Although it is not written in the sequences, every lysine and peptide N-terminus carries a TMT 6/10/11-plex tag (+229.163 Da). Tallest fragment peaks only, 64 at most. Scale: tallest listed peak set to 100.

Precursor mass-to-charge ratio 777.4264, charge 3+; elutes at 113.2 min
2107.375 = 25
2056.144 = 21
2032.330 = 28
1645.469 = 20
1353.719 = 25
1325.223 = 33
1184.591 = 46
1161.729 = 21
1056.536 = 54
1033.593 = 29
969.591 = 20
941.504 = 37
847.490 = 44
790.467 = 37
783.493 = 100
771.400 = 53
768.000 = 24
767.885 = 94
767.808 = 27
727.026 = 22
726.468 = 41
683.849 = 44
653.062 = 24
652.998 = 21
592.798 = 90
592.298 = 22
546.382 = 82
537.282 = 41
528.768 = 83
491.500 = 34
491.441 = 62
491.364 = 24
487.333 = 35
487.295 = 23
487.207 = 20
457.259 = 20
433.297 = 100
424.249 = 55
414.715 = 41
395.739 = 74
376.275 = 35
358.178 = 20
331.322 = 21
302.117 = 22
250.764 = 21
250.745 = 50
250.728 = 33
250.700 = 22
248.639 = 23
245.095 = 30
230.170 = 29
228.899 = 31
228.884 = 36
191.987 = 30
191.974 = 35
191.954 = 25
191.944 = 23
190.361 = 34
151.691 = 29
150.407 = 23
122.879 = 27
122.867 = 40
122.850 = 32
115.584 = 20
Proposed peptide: HQFEGLDQISVGPM(+15.99)LGK
Estimated confidence: high
Modifications: oxidation on M14 | Precursor mass error: +2.9 ppm | Explained intensity: 48% | Backbone bonds with an ion: 11 of 16 | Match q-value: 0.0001 | Precursor neutral mass: 2329.257 Da | Stretches of unproven order: H1-E4, S10-V11, P13-M14
Peak assignments: 433.297 is y_2, 783.493 is y_6-CH4SO, 592.798 is b_8^2+, 528.768 is b_7^2+, 546.382 is y_3, 395.739 is y_5^2+, 424.249 is y_6^2+, 1056.536 is b_7, 771.400 is b_4, 1184.591 is b_8, 847.490 is y_6, 683.849 is b_10-H2O^2+, 726.468 is y_5-CH4SO, 414.715 is b_5^2+, 941.504 is b_6, 790.467 is y_5, 376.275 is y_1, 230.170 is tag ion, 1033.593 is y_8, 302.117 is int. GPM(+15.99), 969.591 is y_8-CH4SO, 358.178 is int. PM(+15.99)L

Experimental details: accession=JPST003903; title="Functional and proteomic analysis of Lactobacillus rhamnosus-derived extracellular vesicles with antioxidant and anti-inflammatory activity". The sample was taken from Lacticaseibacillus rhamnosus. Conditions of this sample: strain: BS-Pro-8 (KCTC 15876BP); material: bacterial vesicles (extracellular vesicles and cell-derived vesicles, pooled); method: TMT 6-plex, nano-LC C18, Orbitrap Exploris 480; tmt channels: extracellular vesicles and cell-derived vesicles. Peptides were generated by digestion with trypsin. The data were collected using HCD fragmentation.